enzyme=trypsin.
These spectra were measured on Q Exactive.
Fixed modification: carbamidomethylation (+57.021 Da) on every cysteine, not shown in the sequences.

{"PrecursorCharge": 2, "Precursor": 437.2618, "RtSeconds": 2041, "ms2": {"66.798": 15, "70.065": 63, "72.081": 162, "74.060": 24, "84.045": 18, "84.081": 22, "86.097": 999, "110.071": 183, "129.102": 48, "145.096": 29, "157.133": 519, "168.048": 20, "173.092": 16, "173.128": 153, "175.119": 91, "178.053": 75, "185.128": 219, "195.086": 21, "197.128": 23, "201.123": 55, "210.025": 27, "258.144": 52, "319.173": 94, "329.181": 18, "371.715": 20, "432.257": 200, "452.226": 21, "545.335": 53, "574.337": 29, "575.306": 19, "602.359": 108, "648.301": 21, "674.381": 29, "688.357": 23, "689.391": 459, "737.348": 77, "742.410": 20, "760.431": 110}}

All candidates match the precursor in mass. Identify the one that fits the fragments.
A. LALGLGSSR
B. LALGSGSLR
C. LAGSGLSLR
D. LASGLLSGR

D (LASGLLSGR). Count of matched b and y ions: 4 for A, 5 for B, 6 for C and 9 for D.

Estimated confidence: confident
Ion assignments: 86.097 is immonium L/I; 157.133 is a2; 689.391 is y7; 185.128 is b2; 432.257 is y4; 173.128 is int(LS-CO); 760.431 is y8; 602.359 is y6; 319.173 is y3; 175.119 is y1; 201.123 is int(LS); 545.335 is y5; 258.144 is int(SGL); 742.410 is y8-H2O; 371.715 is y8-H2O++; 329.181 is b4